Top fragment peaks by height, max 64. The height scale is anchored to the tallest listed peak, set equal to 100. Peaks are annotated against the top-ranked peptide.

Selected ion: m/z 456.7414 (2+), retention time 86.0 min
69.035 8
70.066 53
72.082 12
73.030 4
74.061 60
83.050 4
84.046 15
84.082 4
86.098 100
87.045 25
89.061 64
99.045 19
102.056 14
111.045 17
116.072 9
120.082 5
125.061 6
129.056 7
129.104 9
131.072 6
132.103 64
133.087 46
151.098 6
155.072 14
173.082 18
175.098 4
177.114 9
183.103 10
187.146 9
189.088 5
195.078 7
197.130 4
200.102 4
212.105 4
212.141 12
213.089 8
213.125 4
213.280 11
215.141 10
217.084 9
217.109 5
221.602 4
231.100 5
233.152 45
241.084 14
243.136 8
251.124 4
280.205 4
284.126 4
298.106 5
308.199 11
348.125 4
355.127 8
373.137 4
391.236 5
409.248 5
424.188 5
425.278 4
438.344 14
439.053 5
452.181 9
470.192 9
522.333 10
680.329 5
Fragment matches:
ion	m/z
y1	132.103
y2	233.152
b4	373.137
b5	470.192
b7	680.329
y2-H2O	215.141
y4-H2O	425.278
y5-H2O	522.333
b2-H2O	241.084
b3-H2O	298.106
b4-H2O	355.127
b5-H2O	452.181
a1	102.056
a2	231.100
internal-GGP	212.105
internal-PPL	308.199
internal-PPLT	409.248
immonium P	70.066
immonium T	74.061
immonium E-H2O	84.046
immonium L/I	86.098
Best hit: EEGGPPLTL
How sure: 0.99
Mods: none | Precursor error: +9.0 ppm | Bonds covered: 4 of 8 | Protein: Folylpolyglutamate synthase, mitochondrial (FPGS, Q05932) | Protein positions: 287-295 | Species: Homo sapiens | Precursor neutral mass: 911.468 Da | Order not fixed by the main ion series: E1-G4, P6-L7

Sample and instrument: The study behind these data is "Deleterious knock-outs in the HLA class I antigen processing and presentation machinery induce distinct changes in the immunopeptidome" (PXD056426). Biological source: Homo sapiens. HLA-I complexes immunoprecipitated with cross-linked W6/32 antibody from 10^8 cells, C18 desalting, iRT spike-in; Easy-nLC 1200 with 450 mm C18 column, 120 min gradient, Q Exactive HF-X, DDA Top20 and DIA. Recorded for this sample: strain: HAP1; material: cultured cells; extract: HLA class I immunopeptides (W6/32 immunoprecipitation). A protease was not used on the sample before the peptides were measured. Precursors were fragmented using HCD.